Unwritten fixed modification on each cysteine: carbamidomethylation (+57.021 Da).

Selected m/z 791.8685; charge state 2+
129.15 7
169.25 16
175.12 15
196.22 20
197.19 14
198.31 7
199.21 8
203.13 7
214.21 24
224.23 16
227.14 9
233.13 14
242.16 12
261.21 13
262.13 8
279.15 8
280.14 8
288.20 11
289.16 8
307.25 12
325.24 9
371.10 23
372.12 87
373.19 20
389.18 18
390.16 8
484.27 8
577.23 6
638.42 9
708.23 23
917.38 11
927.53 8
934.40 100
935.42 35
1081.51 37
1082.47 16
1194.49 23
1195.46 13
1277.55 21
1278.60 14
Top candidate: QIM[+15.9949]IFPEGTCTNR
P(correct): 99%
Lower-ranked matches: -
Calculated monoisotopic mass: 1581.7279 Da | Mass error: -3.5 ppm | Matched intensity: 69% | Cleavages seen: 7 of 12 | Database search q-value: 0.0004 | Taxon: Homo sapiens | Specificity: one end was not made by the enzyme | Order taken from the database: Q1-I2, P6-E7, G8-T11
Assignments: [(175.12, "y1"), (214.21, "a2"), (224.23, "b2-H2O"), (242.16, "b2"), (289.16, "y2"), (371.10, "b3-H2O"), (372.12, "b3-NH3"), (389.18, "b3"), (484.27, "b4-H2O"), (708.23, "y6"), (917.38, "y8-NH3"), (934.40, "y8"), (935.42, "y8 iso1"), (1081.51, "y9"), (1082.47, "y9 iso1"), (1194.49, "y10"), (1195.46, "y10 iso1"), (1277.55, "b11-NH3"), (1278.60, "b11-NH3 iso1")]

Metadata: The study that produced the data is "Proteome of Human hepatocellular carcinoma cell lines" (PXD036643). The sample was prepared from Homo sapiens. The sample: run type: fraction series; strain: HCCLM3; material: cultured cells; health: hepatocellular carcinoma; medium: DMEM with 10% fetal bovine serum; extract: whole-cell lysate tryptic peptides, high-pH reversed-phase fractionated; fraction: 5. Protease: trypsin. Recorded with HCD fragmentation (instrument: Q Exactive HF). The fragment scans are low resolution (about ±0.5 m/z).